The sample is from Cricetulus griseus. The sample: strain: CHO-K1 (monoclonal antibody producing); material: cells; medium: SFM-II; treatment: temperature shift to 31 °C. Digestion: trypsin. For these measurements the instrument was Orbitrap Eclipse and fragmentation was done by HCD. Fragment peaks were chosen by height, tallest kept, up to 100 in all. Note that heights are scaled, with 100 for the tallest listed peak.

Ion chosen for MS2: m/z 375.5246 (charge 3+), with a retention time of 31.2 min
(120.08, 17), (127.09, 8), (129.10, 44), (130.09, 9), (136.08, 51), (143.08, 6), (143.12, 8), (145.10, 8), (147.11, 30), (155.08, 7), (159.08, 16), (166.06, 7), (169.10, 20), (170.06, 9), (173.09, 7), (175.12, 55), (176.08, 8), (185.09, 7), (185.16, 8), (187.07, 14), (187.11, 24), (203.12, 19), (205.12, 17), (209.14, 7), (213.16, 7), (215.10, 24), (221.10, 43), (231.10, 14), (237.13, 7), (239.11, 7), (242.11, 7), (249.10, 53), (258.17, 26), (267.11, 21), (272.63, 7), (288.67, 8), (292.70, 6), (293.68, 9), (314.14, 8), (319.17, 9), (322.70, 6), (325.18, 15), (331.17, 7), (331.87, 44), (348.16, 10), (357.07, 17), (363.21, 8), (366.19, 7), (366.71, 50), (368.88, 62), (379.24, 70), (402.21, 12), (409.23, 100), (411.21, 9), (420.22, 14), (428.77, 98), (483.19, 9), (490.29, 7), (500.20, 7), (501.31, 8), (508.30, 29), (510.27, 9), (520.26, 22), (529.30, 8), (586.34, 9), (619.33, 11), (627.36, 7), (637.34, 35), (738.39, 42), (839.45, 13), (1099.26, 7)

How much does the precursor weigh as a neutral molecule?
Mass (neutral) 1123.552 Da, computed as (m/z − 1.00728) × 3.

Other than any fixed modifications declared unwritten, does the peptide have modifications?
No, none to report.

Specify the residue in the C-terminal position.
It is arginine (R).

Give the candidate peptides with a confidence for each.
VDATTEVPHR (confidence 0.99)

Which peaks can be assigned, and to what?
* 175.12 = y1
* 409.23 = y3
* 205.12 = y3^2
* 508.30 = y4
* 637.34 = y5
* 319.17 = y5^2
* 738.39 = y6
* 420.22 = y7^2
* 215.10 = b2
* 490.29 = y4-H2O
* 619.33 = y5-H2O
* 187.11 = a2

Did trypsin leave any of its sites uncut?
Zero.

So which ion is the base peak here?
The peak at m/z 409.23 is assigned to y3, which represents the last 3 residues (PHR), charge 1+.

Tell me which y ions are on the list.
y1, y3, y4, y5, y6 and y7.

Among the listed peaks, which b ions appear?
b2.